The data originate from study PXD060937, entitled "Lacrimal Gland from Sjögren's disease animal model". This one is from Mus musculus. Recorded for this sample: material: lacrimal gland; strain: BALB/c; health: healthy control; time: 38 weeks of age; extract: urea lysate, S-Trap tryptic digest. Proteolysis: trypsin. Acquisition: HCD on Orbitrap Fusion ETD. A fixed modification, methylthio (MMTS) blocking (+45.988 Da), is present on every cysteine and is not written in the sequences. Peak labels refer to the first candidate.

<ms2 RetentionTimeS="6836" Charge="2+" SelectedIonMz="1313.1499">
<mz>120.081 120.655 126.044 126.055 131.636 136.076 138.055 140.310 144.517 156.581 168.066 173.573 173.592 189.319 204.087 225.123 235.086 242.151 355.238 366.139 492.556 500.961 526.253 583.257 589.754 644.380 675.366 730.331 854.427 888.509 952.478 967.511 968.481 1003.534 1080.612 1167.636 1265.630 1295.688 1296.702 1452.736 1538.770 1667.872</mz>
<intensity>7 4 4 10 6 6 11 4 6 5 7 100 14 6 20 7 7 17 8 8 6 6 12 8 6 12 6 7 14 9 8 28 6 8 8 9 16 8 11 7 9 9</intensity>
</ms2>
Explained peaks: y5 644.38; y7 888.51; y8 1003.53; y10 1265.63; y13 1538.77; b2 242.15; b3 355.24; b2-NH3 225.12; imm(F) 120.08
Assignment: LQLGQLASM(+15.99)ESSVFDDMINLLER
Certainty: 90%
Also possible: n/a
Formula: C112H185N29O39S2
Calculated mass: 2624.2826 Da
Matched intensity: 20%
Bond coverage: 7 of 22
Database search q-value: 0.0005
Source protein: RAD50-interacting protein 1 (Rint1, Q8BZ36)
Residues: 579-601
Taxon: Mus musculus
Neutral mass: 2624.285 Da